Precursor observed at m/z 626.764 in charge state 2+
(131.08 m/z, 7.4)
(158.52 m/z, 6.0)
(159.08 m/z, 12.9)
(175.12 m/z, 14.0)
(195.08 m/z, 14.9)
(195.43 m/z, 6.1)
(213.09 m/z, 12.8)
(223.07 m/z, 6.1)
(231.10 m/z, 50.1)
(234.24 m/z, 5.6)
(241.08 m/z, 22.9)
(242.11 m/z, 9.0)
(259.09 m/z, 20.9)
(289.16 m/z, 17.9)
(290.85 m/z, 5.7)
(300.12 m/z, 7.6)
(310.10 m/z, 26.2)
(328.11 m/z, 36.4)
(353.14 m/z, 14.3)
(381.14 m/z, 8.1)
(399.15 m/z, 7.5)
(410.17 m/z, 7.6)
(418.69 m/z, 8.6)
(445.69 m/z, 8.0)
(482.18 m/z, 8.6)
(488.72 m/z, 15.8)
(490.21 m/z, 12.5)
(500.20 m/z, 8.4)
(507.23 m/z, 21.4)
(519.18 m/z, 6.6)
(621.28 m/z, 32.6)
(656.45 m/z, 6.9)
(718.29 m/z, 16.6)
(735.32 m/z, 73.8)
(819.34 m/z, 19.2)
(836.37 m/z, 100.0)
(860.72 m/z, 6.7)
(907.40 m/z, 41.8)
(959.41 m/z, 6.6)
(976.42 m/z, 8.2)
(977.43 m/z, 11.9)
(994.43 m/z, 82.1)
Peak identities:
ion	m/z
y(1) +R	175.12
y(2) +N	289.16
y(3) +W[+31.9898]	507.23
y(4) +N	621.28
y(5) +N	735.32
y(6) +T	836.37
y(6)^2+	418.69
y(7) +A	907.40
y(8) +S	994.43
b(2) +EE	259.09
y(3)-17	490.21
y(5)-17	718.29
y(6)-17	819.34
y(6)-17^2+	410.17
y(7)-17^2+	445.69
y(8)-18	976.42
y(8)-18^2+	488.72
b(2)-18	241.08
b(3)-18	328.11
b(4)-18	399.15
b(5)-18	500.20
a(2)	231.10
SA-28 internal	131.08
SA internal	159.08
Peptide: EESATNNW[+31.9898]NR, good
Modified residues: dioxidation on W8
Chemical formula: C49H73N17O22
Share of listed intensity explained: 79%
Cleavages seen: 8 of 9
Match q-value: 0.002
Taxon: Ramazzottius varieornatus
Observed mass: 1251.513 Da
Order taken from the database: none

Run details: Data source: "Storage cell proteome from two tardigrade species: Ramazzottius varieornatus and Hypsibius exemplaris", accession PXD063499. The study covers Ramazzottius varieornatus and Hypsibius exemplaris. Two tardigrade species with different desiccation tolerance were compared by proteomics of their isolated storage cells, aiming to identify protein differences that could explain the tolerance disparity. Storage cells were isolated from starved adult animals of each species. Experimental condition: material: storage cells; treatment: starved 48 h. Digestion of the proteins employed trypsin. For these measurements the instrument was Orbitrap Exploris 480 and fragmentation was done by HCD.